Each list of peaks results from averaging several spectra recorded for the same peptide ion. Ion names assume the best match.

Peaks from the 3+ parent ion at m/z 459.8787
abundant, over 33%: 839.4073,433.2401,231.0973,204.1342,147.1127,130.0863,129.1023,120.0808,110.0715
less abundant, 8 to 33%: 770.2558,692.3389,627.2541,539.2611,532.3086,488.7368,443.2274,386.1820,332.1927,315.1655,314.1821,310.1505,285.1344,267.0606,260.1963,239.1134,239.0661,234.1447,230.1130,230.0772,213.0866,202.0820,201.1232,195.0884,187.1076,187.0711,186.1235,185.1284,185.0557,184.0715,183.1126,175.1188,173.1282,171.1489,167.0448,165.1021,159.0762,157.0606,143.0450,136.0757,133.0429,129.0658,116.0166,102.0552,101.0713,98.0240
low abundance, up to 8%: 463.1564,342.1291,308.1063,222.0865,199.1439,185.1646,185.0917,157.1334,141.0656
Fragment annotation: 147.11 y1 +K; 204.13 y2 +G; 332.19 y3 +Q; 433.24 y4 +T; 532.31 y5 +V; 692.34 y6 +C(cam); 839.41 y7 +F; 488.74 y8^2+ +H; 539.26 y9^2+ +T; 230.08 b2 +ND; 129.10 y1-H2O; 130.09 y1-NH3; 186.12 y2-H2O; 187.11 y2-NH3; 314.18 y3-H2O; 315.17 y3-NH3; 202.08 a2; 159.08 internal DA-CO; 173.13 internal VT-CO; 183.11 internal VT-H2O; 187.07 internal DA; 201.12 internal VT; 230.11 internal TQ; 239.11 internal TH; 285.13 internal HF; 308.11 internal FC(cam); 310.15 internal ATH; 386.18 internal THF; 101.07 immonium Q; 110.07 immonium H; 120.08 immonium F; 133.04 immonium C(cam)
Peptide call: NDATHFC(cam)VTQGK
Conf.: confident, 99%
Competing matches: n/a
PTMs: carbamidomethylation on C7
Chemical formula: C57H88N18O20S
Theoretical neutral mass: 1376.6143 Da
Bond coverage: 10 of 11

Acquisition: organism=Escherichia coli. Fragmentation was done with HCD.